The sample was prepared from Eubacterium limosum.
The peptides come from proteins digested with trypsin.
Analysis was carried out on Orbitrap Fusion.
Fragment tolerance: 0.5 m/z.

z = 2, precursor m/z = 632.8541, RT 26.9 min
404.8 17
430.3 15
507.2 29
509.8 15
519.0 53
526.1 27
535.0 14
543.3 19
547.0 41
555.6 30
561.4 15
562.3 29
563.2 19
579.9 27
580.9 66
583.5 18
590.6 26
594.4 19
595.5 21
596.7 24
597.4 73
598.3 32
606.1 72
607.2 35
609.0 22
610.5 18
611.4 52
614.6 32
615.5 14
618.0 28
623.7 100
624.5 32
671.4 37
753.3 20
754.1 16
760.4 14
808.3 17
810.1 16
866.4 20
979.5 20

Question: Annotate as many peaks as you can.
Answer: y4 = 430.3; y5 +I = 543.3; y6 +A = 614.6; y7 +G = 671.4; y8 +H = 808.3; y8²⁺ = 404.8; y10²⁺ +LD = 519.0; y11²⁺ +E = 583.5; b5 = 594.4; prec-H2O²⁺ = 623.7; y6+i = 615.5

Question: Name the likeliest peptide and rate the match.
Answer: VELDHGAIAALR
Confidence: confident, 99%
Lower-ranked matches: none close

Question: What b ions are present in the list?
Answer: b5.

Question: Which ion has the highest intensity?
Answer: The identity of the m/z 623.7 peak is prec-H2O²⁺: the whole peptide after loss of water.